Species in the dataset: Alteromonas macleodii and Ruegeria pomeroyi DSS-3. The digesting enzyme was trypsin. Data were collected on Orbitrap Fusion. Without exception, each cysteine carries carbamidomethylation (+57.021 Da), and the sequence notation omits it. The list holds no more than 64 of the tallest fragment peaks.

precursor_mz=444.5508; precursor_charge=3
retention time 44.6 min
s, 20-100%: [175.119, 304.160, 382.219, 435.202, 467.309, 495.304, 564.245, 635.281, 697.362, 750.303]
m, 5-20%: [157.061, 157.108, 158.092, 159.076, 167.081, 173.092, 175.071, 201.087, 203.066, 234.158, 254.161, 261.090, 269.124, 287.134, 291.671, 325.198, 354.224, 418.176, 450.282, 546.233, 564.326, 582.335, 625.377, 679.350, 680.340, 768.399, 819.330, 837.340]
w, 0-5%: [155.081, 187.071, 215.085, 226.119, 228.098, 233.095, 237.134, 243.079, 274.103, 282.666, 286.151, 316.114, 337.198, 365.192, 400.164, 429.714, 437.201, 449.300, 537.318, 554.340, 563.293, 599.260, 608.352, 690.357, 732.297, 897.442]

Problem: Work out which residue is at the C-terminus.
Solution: Arginine, symbol R.

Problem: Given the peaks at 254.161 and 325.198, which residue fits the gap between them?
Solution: Gap of 71.037 observed, consistent with residue mass 71.037 for alanine (A).

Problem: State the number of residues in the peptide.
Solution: Residue count: 12.

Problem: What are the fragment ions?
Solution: y1-H2O = 157.108, y1-NH3 = 158.092, int DA-CO = 159.076, int AE-CO = 173.092, int SD-CO = 175.071, y1 = 175.119, int DA = 187.071, int AE = 201.087, int SD = 203.066, int PAG = 226.119, int EM-CO = 233.095, b2-NH3 = 237.134, int EM-H2O = 243.079, b2 = 254.161, int EM = 261.090, int SDA = 274.103, b6-H2O^2+ = 282.666, y2-H2O = 286.151, y2-NH3 = 287.134, b6^2+ = 291.671, y2 = 304.160, int DAE = 316.114, b3 = 325.198, a4 = 354.224, b4-NH3 = 365.192, b4 = 382.219, y3-NH3 = 418.176, y3 = 435.202, a5 = 467.309, b5 = 495.304, y4-H2O = 546.233, a6 = 554.340, y4 = 564.245, b6-H2O = 564.326, b6 = 582.335, y5 = 635.281, b7-H2O = 679.350, b7-NH3 = 680.340, b7 = 697.362, y6-H2O = 732.297, y6 = 750.303, b8 = 768.399, y7-H2O = 819.330, y7 = 837.340, b9 = 897.442

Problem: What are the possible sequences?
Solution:
* RPAGISDAEMER (confidence 99%)

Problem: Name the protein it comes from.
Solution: Translation initiation factor IF-2 (infB, Q5LWL4, Ruegeria pomeroyi), residues 65 to 76.

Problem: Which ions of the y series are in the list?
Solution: y1, y2, y3, y4, y5, y6 and y7.

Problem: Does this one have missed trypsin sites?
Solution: Missed cleavages: none.

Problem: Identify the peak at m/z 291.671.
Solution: m/z 291.671, ion b6^2+, the first 6 residues (RPAGIS), charge 2+.